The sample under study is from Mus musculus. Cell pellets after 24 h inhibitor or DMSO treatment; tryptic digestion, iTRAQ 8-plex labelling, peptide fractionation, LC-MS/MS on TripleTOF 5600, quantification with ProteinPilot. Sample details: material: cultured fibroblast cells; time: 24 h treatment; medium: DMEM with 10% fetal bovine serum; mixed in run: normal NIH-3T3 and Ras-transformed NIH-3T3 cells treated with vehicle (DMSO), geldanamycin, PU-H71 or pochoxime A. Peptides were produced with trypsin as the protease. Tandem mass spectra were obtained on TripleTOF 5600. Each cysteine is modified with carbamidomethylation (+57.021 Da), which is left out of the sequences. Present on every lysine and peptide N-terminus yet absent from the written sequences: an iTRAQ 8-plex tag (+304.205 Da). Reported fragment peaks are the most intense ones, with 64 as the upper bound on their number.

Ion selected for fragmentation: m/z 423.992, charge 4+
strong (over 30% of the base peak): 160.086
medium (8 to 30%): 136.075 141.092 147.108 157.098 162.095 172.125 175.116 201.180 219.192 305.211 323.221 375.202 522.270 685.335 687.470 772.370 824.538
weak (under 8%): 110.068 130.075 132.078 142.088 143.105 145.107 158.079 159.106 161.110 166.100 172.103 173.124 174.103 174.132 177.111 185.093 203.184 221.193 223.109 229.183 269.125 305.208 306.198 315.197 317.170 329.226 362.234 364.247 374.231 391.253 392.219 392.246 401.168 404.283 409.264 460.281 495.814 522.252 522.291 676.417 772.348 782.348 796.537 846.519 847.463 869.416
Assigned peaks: 175.116 is y1; 375.202 is y3; 522.270 is y4; 685.335 is y5; 772.370 is y6; 869.416 is y7; 392.246 is b1; 824.538 is b2; 495.814 is b4-H2O 2+; 364.247 is a1; 796.537 is a2; 136.075 is imm(Y); 305.211 is intact tag
Likeliest peptide: SKPSYFAER
Match probability: 0.99
Other contenders: none in contention
Formula: C63[13C]14H121N19[15N]2O21 | Theoretical neutral mass: 1691.9456 Da | Bond coverage: 7 of 8 | Protein match: Annexin A4 (Anxa4, P97429) | Observed mass: 1691.939 Da